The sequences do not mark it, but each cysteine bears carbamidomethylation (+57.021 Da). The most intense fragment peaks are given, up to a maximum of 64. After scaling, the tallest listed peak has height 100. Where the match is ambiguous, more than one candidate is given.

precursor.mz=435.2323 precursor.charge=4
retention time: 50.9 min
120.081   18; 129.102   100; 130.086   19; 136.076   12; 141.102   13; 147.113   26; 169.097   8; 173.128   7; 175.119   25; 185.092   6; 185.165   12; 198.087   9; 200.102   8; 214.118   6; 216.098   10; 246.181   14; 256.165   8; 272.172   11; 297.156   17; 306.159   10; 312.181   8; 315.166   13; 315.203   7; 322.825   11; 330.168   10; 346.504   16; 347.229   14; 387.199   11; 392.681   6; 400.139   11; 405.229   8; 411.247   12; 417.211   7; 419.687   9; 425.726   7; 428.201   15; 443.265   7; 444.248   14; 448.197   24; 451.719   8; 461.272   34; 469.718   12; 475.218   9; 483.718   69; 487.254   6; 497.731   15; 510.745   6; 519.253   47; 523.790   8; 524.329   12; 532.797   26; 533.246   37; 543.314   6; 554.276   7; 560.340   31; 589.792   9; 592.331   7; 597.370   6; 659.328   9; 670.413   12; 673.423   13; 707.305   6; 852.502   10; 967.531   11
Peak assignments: y1 +K 147.113, y2 +V 246.181, y3 +T 347.229, y4 +N 461.272, y5 +V 560.340, y6 +L 673.423, b2 +AP 169.097, b4 +TF 417.211, b5 +H 554.276, b7 2+ +HM[Oxidation] 419.687, b8 2+ +Q 483.718, b9 2+ +V 533.246, b10 2+ +L 589.792, y1-H2O 129.102, y1-NH3 130.086, y4-H2O 443.265, y4-NH3 444.248, y5-NH3 543.314, a2 141.102, internal-VNT-H2O 297.156, internal-VNT 315.166, imm F 120.081
Candidate peptides:
#1 APTFHHM[Oxidation]QVLVNTVK - 0.98
Mods: oxidation on M7 | Formula: C78H124N22O21S | Intensity explained: 50% | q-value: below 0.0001 | From protein: Vitellogenin (NEMVEDRAFT_v1g205229, A7S177) | Protein positions: 642-656 | Measured neutral mass: 1736.900 Da

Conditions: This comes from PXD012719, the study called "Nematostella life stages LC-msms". Species sampled: Nematostella vectensis. The protein sample was treated with trypsin for digestion. Fragmentation: HCD; instrument: Q Exactive.